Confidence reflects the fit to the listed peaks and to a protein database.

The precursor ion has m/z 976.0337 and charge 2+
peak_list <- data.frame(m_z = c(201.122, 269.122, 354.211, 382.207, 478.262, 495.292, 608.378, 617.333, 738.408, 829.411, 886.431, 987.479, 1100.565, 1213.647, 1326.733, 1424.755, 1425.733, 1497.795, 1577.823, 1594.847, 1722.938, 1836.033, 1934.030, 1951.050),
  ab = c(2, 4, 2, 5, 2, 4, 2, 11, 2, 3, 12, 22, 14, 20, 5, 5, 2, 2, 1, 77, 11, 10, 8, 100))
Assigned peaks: 201.12 = a(2), 269.12 = internal-PGN, 382.21 = internal-PGNI, 495.29 = internal-PGNIL, 608.38 = internal-PGNILI, 617.33 = y(6), 738.41 = b(7), 829.41 = y(8), 886.43 = y(9), 987.48 = y(10), 1100.57 = y(11), 1213.65 = y(12), 1326.73 = y(13), 1497.80 = y(15), 1577.82 = y(16)-17, 1594.85 = y(16), 1722.94 = y(17), 1836.03 = y(18), 1951.05 = precursor
Proposed sequence: DLKPGNILITGPDSQGLGR [very high, 99%]
Modifications: none | Elemental formula: C84H143N25O28 | Error: -0.3 ppm | Intensity explained: 94% | Cleavages seen: 11 of 18 | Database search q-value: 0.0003 | Protein: Serine/threonine-protein kinase/endoribonuclease IRE2 (ERN2, Q76MJ5) | Location: 637-655 | Precursor neutral mass: 1950.053 Da | Residues whose order the peaks leave open: G5-N6, P12-D13, S14-R19

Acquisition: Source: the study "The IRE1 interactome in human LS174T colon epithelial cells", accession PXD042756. The origin of the sample is Homo sapiens. Experimental condition: strain: LS174T; material: colon epithelial cell line. Protein cleavage by trypsin. Data acquired on Q Exactive. These are deconvoluted peaks, so an ion of higher charge, the precursor included, can appear at its 1+ m/z.